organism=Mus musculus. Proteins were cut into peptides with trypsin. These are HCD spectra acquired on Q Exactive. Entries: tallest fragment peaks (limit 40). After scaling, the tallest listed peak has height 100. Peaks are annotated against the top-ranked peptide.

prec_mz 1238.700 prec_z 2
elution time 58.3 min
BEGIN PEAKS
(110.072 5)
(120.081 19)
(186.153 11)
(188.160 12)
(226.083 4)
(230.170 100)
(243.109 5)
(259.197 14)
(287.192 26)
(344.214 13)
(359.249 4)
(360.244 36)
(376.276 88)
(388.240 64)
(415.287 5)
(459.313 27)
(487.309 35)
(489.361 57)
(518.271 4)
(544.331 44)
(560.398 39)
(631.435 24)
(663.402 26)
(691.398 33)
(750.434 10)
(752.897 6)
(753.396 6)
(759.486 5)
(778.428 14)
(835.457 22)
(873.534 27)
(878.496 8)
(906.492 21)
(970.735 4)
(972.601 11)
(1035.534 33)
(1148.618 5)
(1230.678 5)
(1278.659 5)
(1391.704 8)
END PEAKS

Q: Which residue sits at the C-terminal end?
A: Lysine, K.

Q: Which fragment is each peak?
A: y1 +K(+229.16) = 376.276, y2 +L = 489.361, y3 +A = 560.398, y4 +A = 631.435, y6 +NQ = 873.534, y7 +V = 972.601, b1 +(+229.16)-G = 287.192, b2 +T = 388.240, b3 +V = 487.309, b4 +G = 544.331, b5 +F = 691.398, b6 +S = 778.428, b7 +G = 835.457, b8 +A = 906.492, b9 +E = 1035.534, b10 +L = 1148.618, b12 +EN = 1391.704, y1-NH3 = 359.249, a1 = 259.197, a2 = 360.244, a3 = 459.313, a5 = 663.402, a6 = 750.434, a8 = 878.496, NQ internal = 243.109, F immonium = 120.081, whole tag = 230.170

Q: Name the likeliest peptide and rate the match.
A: (+229.16)-GTVGFSGAELENLVNQAALK(+229.16) (99%)